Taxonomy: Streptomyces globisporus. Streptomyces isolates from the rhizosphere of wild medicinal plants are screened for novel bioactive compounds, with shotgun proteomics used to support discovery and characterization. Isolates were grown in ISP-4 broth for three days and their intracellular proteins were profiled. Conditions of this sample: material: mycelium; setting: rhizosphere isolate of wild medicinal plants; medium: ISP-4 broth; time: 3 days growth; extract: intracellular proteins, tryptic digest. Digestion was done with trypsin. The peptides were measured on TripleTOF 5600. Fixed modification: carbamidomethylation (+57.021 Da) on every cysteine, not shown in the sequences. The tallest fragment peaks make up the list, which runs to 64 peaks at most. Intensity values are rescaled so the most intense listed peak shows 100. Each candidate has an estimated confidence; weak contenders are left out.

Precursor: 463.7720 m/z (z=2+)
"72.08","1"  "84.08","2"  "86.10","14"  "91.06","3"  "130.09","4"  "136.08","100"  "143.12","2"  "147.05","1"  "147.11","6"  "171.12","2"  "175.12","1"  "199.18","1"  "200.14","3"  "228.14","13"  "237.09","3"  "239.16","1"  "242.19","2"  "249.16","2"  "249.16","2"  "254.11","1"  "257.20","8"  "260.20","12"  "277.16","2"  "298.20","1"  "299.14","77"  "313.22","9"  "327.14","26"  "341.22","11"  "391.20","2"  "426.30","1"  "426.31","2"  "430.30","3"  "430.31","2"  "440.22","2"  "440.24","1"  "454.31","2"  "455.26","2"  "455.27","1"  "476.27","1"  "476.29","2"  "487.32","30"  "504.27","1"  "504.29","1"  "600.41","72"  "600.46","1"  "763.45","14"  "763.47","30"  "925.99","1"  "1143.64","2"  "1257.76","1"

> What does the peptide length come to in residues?
It contains 8 residues.

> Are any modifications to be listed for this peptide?
No, there is none to report.

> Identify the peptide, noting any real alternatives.
YYIGGILK
How sure: 0.99
Not ruled out: nothing close

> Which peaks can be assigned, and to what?
- y1, 147.11
- y2, 260.20
- y4, 430.30
- y5, 487.32
- y6, 600.41
- y7, 763.47
- b2, 327.14
- b3, 440.22
- y1-NH3, 130.09
- y2-H2O, 242.19
- a2, 299.14
- parent-NH3 2+, 455.26
- int YI, 277.16
- int IGGI, 341.22
- K-NH3 immonium, 84.08
- L/I immonium, 86.10
- Y immonium, 136.08

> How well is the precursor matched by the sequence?
The expected m/z is 463.7709, making the error +2.3 ppm.

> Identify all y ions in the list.
y1, y2, y4, y5, y6 and y7.

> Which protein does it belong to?
Glutamine synthetase (glnA, A0A423V005), residues 295 to 302; number of other genes with the same peptide: 1.